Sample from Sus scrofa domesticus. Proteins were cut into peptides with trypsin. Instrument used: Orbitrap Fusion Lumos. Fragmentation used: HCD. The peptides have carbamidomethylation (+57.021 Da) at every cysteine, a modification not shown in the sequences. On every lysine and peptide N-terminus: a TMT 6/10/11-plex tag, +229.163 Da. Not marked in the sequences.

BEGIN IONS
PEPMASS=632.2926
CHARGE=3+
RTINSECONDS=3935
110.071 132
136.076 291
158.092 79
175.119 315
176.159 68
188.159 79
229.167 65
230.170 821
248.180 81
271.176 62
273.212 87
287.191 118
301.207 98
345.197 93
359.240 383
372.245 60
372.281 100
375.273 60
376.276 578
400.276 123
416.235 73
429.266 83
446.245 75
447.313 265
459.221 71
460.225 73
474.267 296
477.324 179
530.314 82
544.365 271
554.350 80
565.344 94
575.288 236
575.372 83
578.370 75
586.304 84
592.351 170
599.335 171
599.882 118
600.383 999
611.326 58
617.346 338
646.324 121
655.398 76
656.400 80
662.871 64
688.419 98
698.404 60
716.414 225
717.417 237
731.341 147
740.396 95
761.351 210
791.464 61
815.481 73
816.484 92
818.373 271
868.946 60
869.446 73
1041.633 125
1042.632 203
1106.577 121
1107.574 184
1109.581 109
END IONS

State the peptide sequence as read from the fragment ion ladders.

Converting the precursor at m/z 632.2926 (3+) to neutral mass gives 1893.856 Da.

Here is the y series, read from the C-terminus and starting from water plus a proton (19.018):
y1 175.119: +156.101 = R
y3 359.240: +184.121 = a gap consistent with A + L/I
y4 474.267: +115.027 = perhaps D
y5 611.326: +137.059 = H
From the last y ion up to MH+: 1283.54 = a gap, left open

b ladder (N-terminus first), start = proton (1.007):
b1 345.197: +344.190 = D with the terminal +229.16
b2 446.245: +101.048 = T
b3 575.288: +129.043 = E
b4 646.324: +71.036 = A
b5 761.351: +115.027 = D
b6 818.373: +57.022 = G

The complement of y 611.326 lies 466.17 from b 818.373: a gap, left open

What the steps support is DTEADG[gap 466.17]H[gap 115.027][gap 184.121]R; they leave the rest open.

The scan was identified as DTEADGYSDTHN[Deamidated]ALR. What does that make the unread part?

YSDT accounts for the 466.17 gap (calc. 466.170).
N[Deamidated] accounts for the 115.027 gap (calc. 115.027).
AL accounts for the 184.121 gap (calc. 184.121).
The whole peptide comes to 1893.854 Da, against 1893.856 measured.

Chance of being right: 0.99
Peak annotations:
  110.07 immonium H
  136.08 immonium Y
  158.09 y1-NH3
  175.12 y1
  230.17 intact tag
  271.18 y2-NH3
  345.20 b1
  359.24 y3
  446.25 b2
  474.27 y4
  575.29 b3
  611.33 y5
  646.32 b4
  761.35 b5
  818.37 b6